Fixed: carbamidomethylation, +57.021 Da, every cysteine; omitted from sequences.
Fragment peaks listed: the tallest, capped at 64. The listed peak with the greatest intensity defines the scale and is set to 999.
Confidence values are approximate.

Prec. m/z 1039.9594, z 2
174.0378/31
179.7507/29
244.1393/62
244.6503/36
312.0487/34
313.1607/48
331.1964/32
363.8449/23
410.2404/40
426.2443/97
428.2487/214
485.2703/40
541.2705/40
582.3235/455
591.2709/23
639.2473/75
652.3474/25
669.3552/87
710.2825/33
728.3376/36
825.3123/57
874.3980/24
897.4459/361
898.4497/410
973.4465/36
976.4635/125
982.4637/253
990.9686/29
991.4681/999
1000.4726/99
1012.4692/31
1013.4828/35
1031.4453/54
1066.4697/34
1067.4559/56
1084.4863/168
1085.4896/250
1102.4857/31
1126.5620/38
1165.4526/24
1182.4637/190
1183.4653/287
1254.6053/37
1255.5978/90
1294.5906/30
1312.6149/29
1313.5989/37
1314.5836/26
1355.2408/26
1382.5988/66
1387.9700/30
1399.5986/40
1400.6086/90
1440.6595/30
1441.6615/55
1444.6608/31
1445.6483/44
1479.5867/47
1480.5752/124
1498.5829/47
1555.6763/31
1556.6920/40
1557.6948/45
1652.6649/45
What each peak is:
mz,ion
582.3235,y6
898.4497,y9 iso1
897.4459,y9
428.2487,y4
1182.4637,b10
1084.4863,b10-H3PO4
1480.5752,b13-NH3
426.2443,b4-H3PO4
669.3552,y7
639.2473,b5
244.1393,b2
825.3123,b7
1031.4453,parent-NH3++
313.1607,b3-H3PO4
1479.5867,b13-H2O
1557.6948,y15 iso2
1556.6920,y15 iso1
541.2705,b5-H3PO4
1399.5986,b13-H3PO4
410.2404,y4-H2O
485.2703,y5
1254.6053,y12
1013.4828,y10 iso1
710.2825,b6
331.1964,y3
1555.6763,y15
1012.4692,y10
1440.6595,y14
990.9686,parent-H3PO4++
874.3980,b17-H3PO4++
591.2709,b11-H3PO4++
What it could be:
#1 RSS(ph)IDADELDPMSPGPPSK (confidence 80%)
#2 RS(ph)SIDADELDPMSPGPPSK (confidence 20%)

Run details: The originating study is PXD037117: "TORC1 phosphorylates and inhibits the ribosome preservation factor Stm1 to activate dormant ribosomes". Species listed for the study: Saccharomyces cerevisiae and Homo sapiens. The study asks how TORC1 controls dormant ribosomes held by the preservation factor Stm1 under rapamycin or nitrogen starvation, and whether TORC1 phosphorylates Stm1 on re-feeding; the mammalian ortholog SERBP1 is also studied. Cells lysed in guanidine HCl, reduced, alkylated with chloroacetamide, trypsin digested, C18 desalted, Fe(III)-IMAC phosphopeptide enrichment; EASY-nLC 1200 C18 nanoLC, Orbitrap Fusion Lumos DDA with HCD and Orbitrap MS2. Recorded for this sample: extract: phosphopeptides (Fe(III)-IMAC enrichment). Mass spectrometer: Orbitrap Fusion Lumos.